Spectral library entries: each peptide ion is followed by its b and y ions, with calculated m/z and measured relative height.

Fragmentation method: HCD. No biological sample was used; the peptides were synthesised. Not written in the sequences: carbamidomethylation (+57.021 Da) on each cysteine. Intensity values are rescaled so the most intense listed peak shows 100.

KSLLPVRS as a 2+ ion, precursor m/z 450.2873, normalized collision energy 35
106.050 ... 16 <y1>
216.134 ... 10 <b2>
229.640 ... 3 <y4++>
262.151 ... 3 <y2>
329.218 ... 7 <b3>
361.219 ... 3 <y3>
397.766 ... 3 <b7++>
442.302 ... 7 <b4>
458.272 ... 90 <y4>
571.356 ... 36 <y5>
684.440 ... 51 <y6>
771.472 ... 100 <y7>

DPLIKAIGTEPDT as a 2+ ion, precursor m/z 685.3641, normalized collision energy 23
120.066 ... 1 <y1>
213.087 ... 15 <b2>
235.092 ... 2 <y2>
326.171 ... 16 <b3>
332.145 ... 100 <y3>
439.255 ... 12 <b4>
461.188 ... 7 <y4>
519.795 ... 4 <b10++>
562.235 ... 2 <y5>
567.350 ... 2 <b5>
568.322 ... 3 <b11++>
579.324 ... 1 <y11++>
619.257 ... 10 <y6>
625.835 ... 8 <b12++>
627.851 ... 2 <y12++>
638.387 ... 5 <b6>
732.341 ... 2 <y7>
751.471 ... 17 <b7>
803.378 ... 3 <y8>
808.493 ... 4 <b8>
909.540 ... 7 <b9>
931.473 ... 13 <y9>
1038.583 ... 41 <b10>
1044.557 ... 5 <y10>
1157.641 ... 1 <y11>

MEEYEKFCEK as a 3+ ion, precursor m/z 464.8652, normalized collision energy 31
147.113 ... 32 <y1>
261.090 ... 29 <b2>
276.155 ... 18 <y2>
292.131 ... 2 <y4++>
356.178 ... 13 <y5++>
390.133 ... 9 <b3>
420.700 ... 8 <y6++>
436.186 ... 51 <y3>
502.231 ... 57 <y7++>
566.753 ... 25 <y8++>
583.254 ... 100 <y4>
631.274 ... 55 <y9++>
711.349 ... 67 <y5>
840.392 ... 47 <y6>
1003.455 ... 36 <y7>

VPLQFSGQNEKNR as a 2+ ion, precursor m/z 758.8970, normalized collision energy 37
175.119 ... 18 <y1>
197.128 ... 41 <b2>
289.162 ... 8 <y2>
310.213 ... 9 <b3>
417.257 ... 18 <y3>
423.215 ... 4 <y7++>
438.271 ... 14 <b4>
540.265 ... 6 <y9++>
546.299 ... 6 <y4>
585.340 ... 4 <b5>
604.294 ... 9 <y10++>
660.342 ... 12 <y5>
660.836 ... 11 <y11++>
709.363 ... 28 <y12++>
788.401 ... 4 <y6>
845.422 ... 32 <y7>
932.454 ... 83 <y8>
1079.523 ... 100 <y9>
1207.581 ... 48 <y10>
1320.666 ... 44 <y11>
1417.718 ... 6 <y12>

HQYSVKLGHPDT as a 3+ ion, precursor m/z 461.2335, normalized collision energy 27
120.066 ... 9 <y1>
235.092 ... 4 <y2>
258.614 ... 2 <b4++>
266.125 ... 29 <b2>
320.158 ... 2 <y6++>
332.145 ... 68 <y3>
384.206 ... 9 <y7++>
428.737 ... 7 <b7++>
457.248 ... 3 <b8++>
469.204 ... 2 <y4>
516.220 ... 19 <b4>
525.778 ... 100 <b9++>
558.788 ... 5 <y10++>
615.289 ... 16 <b5>
622.817 ... 7 <y11++>
631.817 ... 5 <b11++>
639.310 ... 33 <y6>
743.383 ... 4 <b6>
767.405 ... 15 <y7>
913.489 ... 8 <b8>

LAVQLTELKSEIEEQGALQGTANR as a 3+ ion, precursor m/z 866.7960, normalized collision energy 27
175.119 ... 9 <y1>
185.128 ... 36 <b2>
284.197 ... 17 <b3>
289.162 ... 11 <y2>
323.667 ... 2 <y6++>
360.199 ... 16 <y3>
380.209 ... 4 <y7++>
412.255 ... 26 <b4>
444.238 ... 2 <y9++>
461.247 ... 11 <y4>
508.268 ... 6 <y10++>
518.268 ... 98 <y5>
525.340 ... 18 <b5>
572.789 ... 2 <y11++>
606.845 ... 4 <b11++>
626.387 ... 7 <b6>
646.327 ... 81 <y6>
663.387 ... 2 <b12++>
693.852 ... 1 <y13++>
727.909 ... 6 <b13++>
755.430 ... 11 <b7>
759.411 ... 66 <y7>
792.430 ... 8 <b14++>
830.448 ... 29 <y8>
856.459 ... 7 <b15++>
865.937 ... 10 <y16++>
868.514 ... 11 <b8>
884.970 ... 14 <b16++>
887.469 ... 100 <y9>
920.489 ... 6 <b17++>
922.479 ... 11 <y17++>
987.000 ... 8 <y18++>
996.609 ... 2 <b9>
1015.528 ... 29 <y10>
1037.524 ... 30 <y19++>
1041.060 ... 2 <b19++>
1069.571 ... 2 <b20++>
1083.641 ... 3 <b10>
1094.066 ... 22 <y20++>
1144.571 ... 21 <y11>
1158.095 ... 15 <y21++>
1207.630 ... 7 <y22++>
1212.683 ... 14 <b11>
1243.148 ... 4 <y23++>
1273.613 ... 14 <y12>
1325.767 ... 14 <b12>
1386.697 ... 3 <y13>
1454.810 ... 8 <b13>
1515.740 ... 1 <y14>
1583.853 ... 6 <b14>
1602.772 ... 5 <y15>
1711.911 ... 1 <b15>
1839.970 ... 1 <b17>

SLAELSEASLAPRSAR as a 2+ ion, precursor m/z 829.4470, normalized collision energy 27
175.119 ... 41 <y1>
201.123 ... 20 <b2>
246.156 ... 6 <y2>
272.160 ... 26 <b3>
333.188 ... 21 <y3>
401.203 ... 41 <b4>
464.770 ... 71 <y9++>
514.287 ... 14 <b5>
572.807 ... 12 <y11++>
586.342 ... 27 <y5>
601.319 ... 8 <b6>
629.349 ... 100 <y12++>
657.379 ... 16 <y6>
693.870 ... 21 <y13++>
729.389 ... 32 <y14++>
730.362 ... 6 <b7>
770.463 ... 9 <y7>
785.931 ... 9 <y15++>
801.399 ... 12 <b8>
857.495 ... 19 <y8>
928.532 ... 33 <y9>
1057.575 ... 10 <y10>
1072.552 ... 5 <b11>
1144.607 ... 27 <y11>
1257.691 ... 12 <y12>
1325.706 ... 11 <b13>
1386.734 ... 6 <y13>
1412.738 ... 7 <b14>
1483.775 ... 43 <b15>

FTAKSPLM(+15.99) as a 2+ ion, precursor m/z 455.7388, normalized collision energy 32
166.053 ... 100 <y1>
249.123 ... 22 <b2>
279.137 ... 10 <y2>
316.674 ... 7 <b6++>
376.190 ... 73 <y3>
382.205 ... 1 <y7++>
448.255 ... 6 <b4>
463.222 ... 32 <y4>
535.287 ... 14 <b5>
591.317 ... 17 <y5>
632.340 ... 8 <b6>
662.354 ... 68 <y6>
745.424 ... 17 <b7>
763.402 ... 35 <y7>

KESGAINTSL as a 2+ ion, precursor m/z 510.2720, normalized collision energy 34
132.102 ... 80 <y1>
219.134 ... 100 <y2>
258.145 ... 19 <b2>
293.663 ... 4 <b6++>
320.182 ... 11 <y3>
345.177 ... 7 <b3>
350.685 ... 8 <b7++>
401.209 ... 19 <b8++>
402.198 ... 4 <b4>
434.225 ... 3 <y4>
473.235 ... 71 <b5>
586.320 ... 81 <b6>
700.362 ... 41 <b7>
801.410 ... 20 <b8>
888.442 ... 10 <b9>

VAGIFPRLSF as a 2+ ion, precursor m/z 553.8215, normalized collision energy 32
166.086 ... 5 <y1>
171.113 ... 35 <b2>
228.134 ... 37 <b3>
253.118 ... 2 <y2>
341.218 ... 4 <b4>
383.716 ... 5 <y6++>
522.303 ... 3 <y4>
619.356 ... 71 <y5>
741.441 ... 1 <b7>
766.425 ... 100 <y6>
879.509 ... 10 <y7>
936.530 ... 98 <y8>
941.557 ... 2 <b9>
1007.567 ... 37 <y9>

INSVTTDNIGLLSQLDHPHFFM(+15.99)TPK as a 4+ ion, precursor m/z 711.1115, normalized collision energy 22
228.134 ... 36 <b2>
315.166 ... 11 <b3>
414.235 ... 4 <b4>
510.752 ... 4 <y8++>
534.257 ... 4 <y13+++>
571.952 ... 7 <y14+++>
579.282 ... 2 <y9++>
609.647 ... 4 <y15+++>
628.654 ... 7 <y16+++>
693.337 ... 7 <y11++>
704.363 ... 2 <y18+++>
731.357 ... 4 <b7>
742.705 ... 4 <y19+++>
757.366 ... 7 <y12++>
776.388 ... 22 <y20+++>
800.882 ... 47 <y13++>
810.070 ... 100 <y21+++>
843.093 ... 27 <y22+++>
845.400 ... 9 <b8>
857.424 ... 31 <y14++>
866.760 ... 11 <b23+++>
872.104 ... 98 <y23+++>
910.118 ... 29 <y24+++>
913.967 ... 9 <y15++>
942.477 ... 64 <y16++>
958.484 ... 4 <b9>
999.019 ... 4 <y17++>
1015.505 ... 4 <b10>
1056.041 ... 2 <y18++>
1113.554 ... 9 <y19++>
1164.078 ... 9 <y20++>
1214.602 ... 11 <y21++>

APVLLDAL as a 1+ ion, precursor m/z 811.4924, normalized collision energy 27
169.097 ... 14 <b2>
203.139 ... 3 <y2>
268.166 ... 56 <b3>
318.166 ... 7 <y3>
381.250 ... 100 <b4>
431.250 ... 6 <y4>
494.334 ... 57 <b5>
544.334 ... 18 <y5>
609.361 ... 79 <b6>
643.403 ... 1 <y6>
680.398 ... 49 <b7>
740.455 ... 7 <y7>

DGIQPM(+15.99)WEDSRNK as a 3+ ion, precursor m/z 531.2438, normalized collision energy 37
147.113 ... 23 <y1>
173.056 ... 17 <b2>
252.648 ... 12 <y4++>
261.156 ... 9 <y2>
286.140 ... 29 <b3>
310.162 ... 4 <y5++>
374.683 ... 3 <y6++>
414.198 ... 5 <b4>
417.257 ... 6 <y3>
467.723 ... 14 <y7++>
504.289 ... 100 <y4>
541.240 ... 21 <y8++>
589.767 ... 63 <y9++>
619.316 ... 61 <y5>
748.358 ... 62 <y6>
934.438 ... 89 <y7>
1081.473 ... 15 <y8>
1178.526 ... 5 <y9>